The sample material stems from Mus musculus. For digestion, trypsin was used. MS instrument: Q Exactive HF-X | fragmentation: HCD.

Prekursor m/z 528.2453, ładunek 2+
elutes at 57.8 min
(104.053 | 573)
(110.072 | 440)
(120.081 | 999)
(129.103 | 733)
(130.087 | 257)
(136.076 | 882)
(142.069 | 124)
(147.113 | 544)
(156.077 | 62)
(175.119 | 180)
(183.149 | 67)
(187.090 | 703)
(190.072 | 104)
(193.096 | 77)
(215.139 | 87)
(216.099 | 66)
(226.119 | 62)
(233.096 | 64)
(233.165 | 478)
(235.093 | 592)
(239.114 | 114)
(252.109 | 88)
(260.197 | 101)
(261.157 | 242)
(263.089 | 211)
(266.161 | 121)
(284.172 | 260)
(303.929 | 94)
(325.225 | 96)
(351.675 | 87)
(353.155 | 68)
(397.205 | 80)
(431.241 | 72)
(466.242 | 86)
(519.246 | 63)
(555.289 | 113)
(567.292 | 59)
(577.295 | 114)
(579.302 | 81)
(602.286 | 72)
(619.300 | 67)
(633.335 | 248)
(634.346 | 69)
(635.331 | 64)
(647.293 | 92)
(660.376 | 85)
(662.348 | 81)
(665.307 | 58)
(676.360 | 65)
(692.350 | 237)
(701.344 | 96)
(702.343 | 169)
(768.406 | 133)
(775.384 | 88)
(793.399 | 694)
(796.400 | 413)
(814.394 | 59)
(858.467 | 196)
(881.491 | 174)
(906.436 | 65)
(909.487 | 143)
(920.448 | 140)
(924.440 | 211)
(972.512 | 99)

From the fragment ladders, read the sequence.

The neutral mass is 1054.476 Da for the 2+ precursor at m/z 528.2453.

For the y series, read from the C-terminus and start from water plus a proton (19.018):
y1 147.113: +128.095 = K
y2 284.172: +137.059 = H
y3 431.241: +147.069 = F
y5 635.331: +204.090 = a mass that would fit F + G
y6 692.350: +57.019 = G
y7 793.399: +101.049 = T
y8 924.440: +131.041 = M
Subtract the last y ion from the whole peptide (MH+): 131.04 = M

The steps fix MMTG[204.090 Da]FHK, where a mass stands for residues that they leave open.

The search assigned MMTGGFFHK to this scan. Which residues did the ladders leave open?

204.090 Da is GF, whose residues add up to 204.090.
Total: 1054.473 Da calculated, 1054.476 Da from the precursor.

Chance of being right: 0.99
Labelled peaks: M immonium = 104.053 | H immonium = 110.072 | F immonium = 120.081 | y(1)-H2O = 129.103 | y(1)-NH3 = 130.087 | y(1) = 147.113 | TGG internal = 216.099 | MT internal = 233.096 | a(2) = 235.093 | b(2) = 263.089 | y(2)-H2O = 266.161 | y(2) = 284.172 | y(7)++ = 397.205 | y(3) = 431.241 | y(5) = 635.331 | y(6) = 692.350 | y(7)-H2O = 775.384 | y(7) = 793.399 | y(8)-H2O = 906.436 | y(8) = 924.440